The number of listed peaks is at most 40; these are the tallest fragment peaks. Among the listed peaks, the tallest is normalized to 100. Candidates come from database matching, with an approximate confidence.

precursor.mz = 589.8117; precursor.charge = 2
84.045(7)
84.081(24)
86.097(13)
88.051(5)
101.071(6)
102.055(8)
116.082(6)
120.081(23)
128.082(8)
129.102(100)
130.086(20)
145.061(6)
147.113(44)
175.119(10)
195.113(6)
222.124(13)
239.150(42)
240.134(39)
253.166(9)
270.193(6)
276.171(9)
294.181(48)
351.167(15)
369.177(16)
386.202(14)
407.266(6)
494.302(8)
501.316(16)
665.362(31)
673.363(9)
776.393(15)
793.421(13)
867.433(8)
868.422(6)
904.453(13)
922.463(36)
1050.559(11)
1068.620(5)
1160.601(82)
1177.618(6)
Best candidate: QKEQGNSLFK
Conf.: very strong
Alternatives: nothing close
Mods: none; Formula: C51H83N15O17; Monoisotopic mass: 1177.6091 Da; Protein: TPR repeat-containing protein associated with Hsp90 (TAH1, P25638); Location: 7-16; Taxon: Saccharomyces cerevisiae
Interpreted peaks:
84.045 immonium E-H2O
84.081 immonium K-NH3
86.097 immonium L/I
101.071 a1
102.055 immonium E
120.081 immonium F
129.102 y1-H2O
130.086 y1-NH3
147.113 y1
239.150 b2-H2O
240.134 b2-NH3
276.171 y2-H2O
294.181 y2
369.177 b3-NH3
386.202 b3
407.266 y3
494.302 y4
665.362 y6
776.393 y7-NH3
793.421 y7
867.433 b8-H2O
868.422 b8-NH3
904.453 y8-H2O
922.463 y8
1050.559 y9

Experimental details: The sample is from Saccharomyces cerevisiae. Sample details: material: cell lysate; extract: GFP-Trap immunoprecipitate. Digested with trypsin. The peptides were measured on Q Exactive HF. Fragment peaks have been charge-reduced to 1+ wherever their charge could be determined.